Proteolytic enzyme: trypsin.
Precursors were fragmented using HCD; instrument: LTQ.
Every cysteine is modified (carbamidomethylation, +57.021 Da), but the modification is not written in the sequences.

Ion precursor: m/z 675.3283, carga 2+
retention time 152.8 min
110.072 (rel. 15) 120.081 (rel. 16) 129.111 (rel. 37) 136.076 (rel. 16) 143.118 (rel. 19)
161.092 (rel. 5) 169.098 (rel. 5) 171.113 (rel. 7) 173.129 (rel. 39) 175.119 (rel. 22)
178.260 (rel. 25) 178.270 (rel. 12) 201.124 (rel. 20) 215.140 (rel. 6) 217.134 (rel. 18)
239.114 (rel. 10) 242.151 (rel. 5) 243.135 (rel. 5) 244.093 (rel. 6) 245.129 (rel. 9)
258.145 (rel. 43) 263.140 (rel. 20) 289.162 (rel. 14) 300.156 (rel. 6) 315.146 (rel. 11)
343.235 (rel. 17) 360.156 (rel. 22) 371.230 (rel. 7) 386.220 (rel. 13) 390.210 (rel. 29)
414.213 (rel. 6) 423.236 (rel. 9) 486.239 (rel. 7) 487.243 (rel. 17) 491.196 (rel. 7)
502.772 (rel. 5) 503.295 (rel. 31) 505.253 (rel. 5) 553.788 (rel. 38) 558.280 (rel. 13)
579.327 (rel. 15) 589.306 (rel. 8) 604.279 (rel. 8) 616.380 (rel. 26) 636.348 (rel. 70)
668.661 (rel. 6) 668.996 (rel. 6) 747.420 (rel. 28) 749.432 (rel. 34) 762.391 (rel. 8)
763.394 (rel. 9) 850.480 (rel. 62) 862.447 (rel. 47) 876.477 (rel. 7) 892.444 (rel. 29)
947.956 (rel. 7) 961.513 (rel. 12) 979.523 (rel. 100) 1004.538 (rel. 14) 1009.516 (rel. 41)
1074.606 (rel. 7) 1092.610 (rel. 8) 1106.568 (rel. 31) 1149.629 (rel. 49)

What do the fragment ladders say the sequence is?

The precursor, m/z 675.3283 with charge state 2+, has neutral mass 1348.642 Da.

Here is the y series, read from the C-terminus and starting from water plus a proton (19.018):
y1 175.119: +156.101 = R
y 289.162: +114.043 = tentatively N, or G + G
y 390.210: +101.048 = T
y 503.295: +113.085 = L/I
y 616.380: +113.085 = L/I
y 747.420: +131.040 = M
y 862.447: +115.027 = D
y 1009.516: +147.069 = F
y 1106.568: +97.052 = P
Last y ion to MH+: 243.08 = a gap consistent with D + Q, or E + N, or G + W

These steps get as far as [243.08 Da]PFDMLLT[114.043 Da]R, leaving the gaps open. Read L as L or I.

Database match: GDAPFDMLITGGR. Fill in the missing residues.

GDA weighs 243.086, for the gap of 243.08.
GG weighs 114.043, for the gap of 114.043.
The peptide's calculated mass is 1348.645 Da.

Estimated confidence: 99%
Matched peaks:
F immonium 120.081
y(1) 175.119
b(3) 244.093
y(3) 289.162
internal-PFD 360.156
y(4) 390.210
internal-PFDM 491.196
y(5) 503.295
y(10)++ 553.788
y(11)++ 589.306
internal-PFDML 604.279
y(6) 616.380
y(7) 747.420
y(8) 862.447
y(9) 1009.516
y(10) 1106.568